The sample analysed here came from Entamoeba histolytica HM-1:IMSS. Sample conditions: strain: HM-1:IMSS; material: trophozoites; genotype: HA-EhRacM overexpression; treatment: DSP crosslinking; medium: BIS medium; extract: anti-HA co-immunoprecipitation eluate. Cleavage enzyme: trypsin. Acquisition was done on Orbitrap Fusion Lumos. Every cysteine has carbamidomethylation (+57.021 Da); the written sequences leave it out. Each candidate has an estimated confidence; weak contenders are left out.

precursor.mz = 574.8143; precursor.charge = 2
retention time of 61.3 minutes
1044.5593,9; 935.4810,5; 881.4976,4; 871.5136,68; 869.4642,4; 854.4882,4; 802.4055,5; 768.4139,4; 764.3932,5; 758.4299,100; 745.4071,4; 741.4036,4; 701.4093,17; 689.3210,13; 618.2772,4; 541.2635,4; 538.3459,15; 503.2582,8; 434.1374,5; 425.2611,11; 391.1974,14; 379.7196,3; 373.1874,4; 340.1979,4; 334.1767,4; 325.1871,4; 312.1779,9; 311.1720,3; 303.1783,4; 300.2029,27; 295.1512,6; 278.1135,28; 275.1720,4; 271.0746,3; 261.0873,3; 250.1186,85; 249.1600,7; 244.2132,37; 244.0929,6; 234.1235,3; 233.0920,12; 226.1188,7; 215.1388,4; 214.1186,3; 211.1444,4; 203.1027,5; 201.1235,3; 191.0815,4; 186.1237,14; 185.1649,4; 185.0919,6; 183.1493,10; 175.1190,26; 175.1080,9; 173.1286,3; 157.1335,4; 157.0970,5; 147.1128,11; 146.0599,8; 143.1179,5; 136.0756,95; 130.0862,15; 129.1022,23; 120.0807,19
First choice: NYLGYLIHR (firm, 99%)
Mods: none
Formula: C54H81N15O13
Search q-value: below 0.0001
Precursor neutral mass: 1147.614 Da
Assigned peaks: immonium Y at 136.0756; y1 at 175.1190; a2 at 250.1186; b2-NH3 at 261.0873; b2 at 278.1135; y2-NH3 at 295.1512; y2 at 312.1779; int YLG at 334.1767; b3-H2O at 373.1874; y6²⁺ at 379.7196; b3 at 391.1974; y3 at 425.2611; y4 at 538.3459; y5 at 701.4093; y6-NH3 at 741.4036; y6 at 758.4299; y7-NH3 at 854.4882; y7 at 871.5136